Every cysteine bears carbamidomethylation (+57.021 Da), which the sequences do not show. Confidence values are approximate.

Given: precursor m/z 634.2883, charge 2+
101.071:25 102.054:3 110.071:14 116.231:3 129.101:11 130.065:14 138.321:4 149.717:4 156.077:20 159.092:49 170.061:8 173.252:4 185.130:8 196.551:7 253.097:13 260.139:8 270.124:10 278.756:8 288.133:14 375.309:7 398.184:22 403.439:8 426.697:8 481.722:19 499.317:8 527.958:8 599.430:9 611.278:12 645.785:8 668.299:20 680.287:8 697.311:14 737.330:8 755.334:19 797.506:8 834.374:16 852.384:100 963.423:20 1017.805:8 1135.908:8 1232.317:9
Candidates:
- WTQPSGPTQEH [99%]
Cleavages seen: 6 of 10
Measured neutral mass: 1266.562 Da
Residues the ladder does not order: W1-T2, P7-E10
Peak identities: 156.08 is y1+ +H, 611.28 is y5+, 668.30 is y6+ +G, 755.33 is y7+ +S, 852.38 is y8+ +P, 426.70 is y8++, 288.13 is b2+ +WT, 834.37 is y8-H2O+, 963.42 is y9-NH3+, 481.72 is y9-H2O++, 270.12 is b2-H2O+, 398.18 is b3-H2O+, 737.33 is b7-NH3+, 260.14 is a2+, 101.07 is imm. Q, 102.05 is imm. E, 110.07 is imm. H, 159.09 is imm. W

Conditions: Fragmentation type: HCD. The sample consists of synthetic peptides.